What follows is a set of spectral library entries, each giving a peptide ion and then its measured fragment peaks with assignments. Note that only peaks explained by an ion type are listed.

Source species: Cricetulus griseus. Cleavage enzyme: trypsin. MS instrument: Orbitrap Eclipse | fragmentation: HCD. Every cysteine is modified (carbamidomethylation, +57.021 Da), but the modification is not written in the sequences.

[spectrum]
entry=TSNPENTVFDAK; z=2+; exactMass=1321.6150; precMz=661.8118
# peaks
> (147.11 22.4) "y1"
> (161.09 22.8) "a2"
> (171.08 12.2) "b2-18"
> (184.07 2.8) "int. SN-18"
> (187.07 4.3) "int. DA"
> (189.09 23.0) "b2"
> (199.11 9.1) "int. PE-28"
> (200.14 3.8) "y2-18"
> (201.12 4.3) "y2-17"
> (202.08 4.4) "int. SN"
> (212.10 5.3) "int. NP"
> (218.15 33.7) "y2"
> (227.10 10.5) "int. PE"
> (285.12 9.0) "b3-18"
> (303.13 6.0) "b3"
> (333.18 10.8) "y3"
> (341.14 12.6) "int. NPE"
> (442.19 6.1) "int. PENT"
> (462.23 3.4) "y4-18"
> (480.24 28.2) "y4"
> (501.75 7.2) "y9-18(2+)"
> (502.24 6.6) "y9-17(2+)"
> (510.75 46.9) "y9(2+)"
> (512.20 3.2) "b5-17"
> (559.27 3.7) "y10-17(2+)"
> (559.76 4.3) "y10-17(2+) M+1"
> (567.78 7.8) "y10(2+)"
> (579.31 15.1) "y5"
> (652.80 4.9) "precursor-18(2+)"
> (680.36 12.1) "y6"
> (776.40 3.0) "y7-18"
> (794.40 29.0) "y7"
> (905.44 6.5) "y8-18"
> (906.43 6.1) "y8-17"
> (923.45 17.4) "y8"
> (1002.50 4.6) "y9-18"
> (1003.48 6.6) "y9-17"
> (1020.50 100.0) "y9"
> (1134.54 12.6) "y10"
Certainty: confident